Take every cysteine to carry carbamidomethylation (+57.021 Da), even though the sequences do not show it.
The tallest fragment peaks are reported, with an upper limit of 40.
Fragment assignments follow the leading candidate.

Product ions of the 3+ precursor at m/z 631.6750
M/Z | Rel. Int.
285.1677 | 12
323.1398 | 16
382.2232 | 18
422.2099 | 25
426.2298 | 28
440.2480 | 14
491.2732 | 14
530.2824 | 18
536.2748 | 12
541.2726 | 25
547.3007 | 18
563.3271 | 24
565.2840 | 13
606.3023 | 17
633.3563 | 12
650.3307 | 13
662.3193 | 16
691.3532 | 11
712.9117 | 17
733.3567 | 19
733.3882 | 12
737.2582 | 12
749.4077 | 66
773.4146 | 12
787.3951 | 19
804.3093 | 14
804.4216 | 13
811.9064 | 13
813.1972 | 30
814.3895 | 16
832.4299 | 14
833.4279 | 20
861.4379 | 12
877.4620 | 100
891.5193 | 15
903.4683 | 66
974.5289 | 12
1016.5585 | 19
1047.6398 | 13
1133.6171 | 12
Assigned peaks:
563.3271	y4
749.4077	y5 +W
877.4620	y6 +Q
422.2099	b5
832.4299	b9
903.4683	b10 +A
1016.5585	b11 +L
285.1677	y2-H2O
Call: VGAHGPLEAALQWLFQR
Conf.: 0.90
Modified residues: none | Mass error: -1.3 ppm | Bond coverage: 6 of 16 | Source protein: Monofunctional C1-tetrahydrofolate synthase, mitochondrial (Mthfd1l, Q3V3R1) | Location: 225-241 | Measured neutral mass: 1892.003 Da | Peptide ends: one end was not made by the enzyme | Stretches of unproven order: V1-G5, P6-A9, L14-R17

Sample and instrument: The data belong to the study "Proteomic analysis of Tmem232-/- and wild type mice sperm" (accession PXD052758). Species sampled: Mus musculus. Recorded for this sample: material: sperm from caudal epididymis; time: 8 weeks old; multiplexed genotypes: Tmem232 knockout and wild type. Proteins were subjected to digestion with trypsin. Analysis was carried out on timsTOF Pro. The software merged each recognised isotope cluster into one peak at charge 1.